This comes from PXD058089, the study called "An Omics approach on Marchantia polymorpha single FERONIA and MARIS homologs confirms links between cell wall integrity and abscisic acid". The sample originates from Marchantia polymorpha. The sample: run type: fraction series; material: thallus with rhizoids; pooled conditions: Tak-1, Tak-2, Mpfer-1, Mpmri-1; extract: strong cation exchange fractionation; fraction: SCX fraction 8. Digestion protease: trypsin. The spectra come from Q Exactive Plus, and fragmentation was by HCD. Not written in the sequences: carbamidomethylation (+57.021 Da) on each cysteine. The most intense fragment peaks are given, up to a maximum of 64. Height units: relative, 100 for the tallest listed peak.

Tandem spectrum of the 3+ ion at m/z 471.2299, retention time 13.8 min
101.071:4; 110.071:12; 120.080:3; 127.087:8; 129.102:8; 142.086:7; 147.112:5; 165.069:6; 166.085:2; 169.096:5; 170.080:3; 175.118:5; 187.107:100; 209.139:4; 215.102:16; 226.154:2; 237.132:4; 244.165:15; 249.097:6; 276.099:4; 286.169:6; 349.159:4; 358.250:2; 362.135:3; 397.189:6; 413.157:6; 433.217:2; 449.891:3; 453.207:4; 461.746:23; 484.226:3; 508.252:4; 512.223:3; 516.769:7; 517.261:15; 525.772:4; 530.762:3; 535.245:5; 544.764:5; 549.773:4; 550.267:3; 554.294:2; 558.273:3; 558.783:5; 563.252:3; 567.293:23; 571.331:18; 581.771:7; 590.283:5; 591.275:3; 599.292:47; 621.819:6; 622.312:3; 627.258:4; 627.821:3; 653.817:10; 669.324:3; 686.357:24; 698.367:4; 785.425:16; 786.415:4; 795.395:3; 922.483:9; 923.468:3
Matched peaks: 147.11 y(1) +K; 244.17 y(2) +P; 571.33 y(5) +GNR; 286.17 y(5)^2; 686.36 y(6) +D; 785.43 y(7) +V; 922.48 y(8) +H; 461.75 y(8)^2; 525.77 y(9)^2 +Q; 599.29 y(10)^2 +M(ox); 215.10 b(2) +DV; 362.14 b(3) +M(ox); 627.26 b(5) +QH; 129.10 y(1)-H2O; 226.15 y(2)-H2O; 669.32 y(6)-NH3; 516.77 y(9)-H2O^2; 517.26 y(9)-NH3^2; 567.29 y(10)-CH4SO^2; 590.28 y(10)-H2O^2; 563.25 b(5)-CH4SO; 187.11 a(2); 209.14 int. HV-CO; 237.13 int. HV; 276.10 int. M(ox)Q; 413.16 int. M(ox)QH; 101.07 imm(Q); 110.07 imm(H)
Candidate: DVM(ox)QHVDGNRPK (prob. 99%)
Modifications: oxidation on M3 | Molecular formula: C57H94N20O20S | Mass error: +0.3 ppm